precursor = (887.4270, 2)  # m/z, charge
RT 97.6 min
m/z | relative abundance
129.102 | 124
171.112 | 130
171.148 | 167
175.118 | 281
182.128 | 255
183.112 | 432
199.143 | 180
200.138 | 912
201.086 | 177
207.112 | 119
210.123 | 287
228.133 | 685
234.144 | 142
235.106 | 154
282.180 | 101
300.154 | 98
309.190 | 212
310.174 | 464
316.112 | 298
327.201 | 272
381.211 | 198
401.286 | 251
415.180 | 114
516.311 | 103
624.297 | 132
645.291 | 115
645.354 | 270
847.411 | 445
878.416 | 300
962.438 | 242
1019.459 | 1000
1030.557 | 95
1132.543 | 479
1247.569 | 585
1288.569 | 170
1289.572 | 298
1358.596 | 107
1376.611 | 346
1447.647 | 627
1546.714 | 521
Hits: {"QVVAEDLGDSDEDLLR": "99%"}
Modified residues: none
Elemental formula: C73H120N20O31
Calculated mass: 1772.8428 Da
Bond coverage: 12 of 15
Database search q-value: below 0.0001
Precursor neutral mass: 1772.839 Da
Peaks accounted for:
  171.112 internal-VA
  171.148 internal-VV-CO
  175.118 y1+
  199.143 internal-VV
  200.138 a2+
  201.086 internal-AE
  210.123 b2-H2O+
  228.133 b2+
  300.154 internal-VAE
  309.190 b3-H2O+
  310.174 b3-NH3+
  316.112 internal-AED
  327.201 b3+
  381.211 b4-NH3+
  401.286 y3+
  415.180 internal-VAED
  516.311 y4+
  645.354 y5+
  847.411 y7+
  878.416 parent-H2O++
  962.438 y8+
  1019.459 y9+
  1132.543 y10+
  1247.569 y11+
  1358.596 y12-H2O+
  1376.611 y12+
  1447.647 y13+
  1546.714 y14+

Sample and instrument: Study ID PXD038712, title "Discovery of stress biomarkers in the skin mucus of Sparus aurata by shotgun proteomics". The analysed material came from Sparus aurata. The sample: material: skin mucus; treatment: hypoxia. Proteolytic enzyme: trypsin. Instrument = Q Exactive.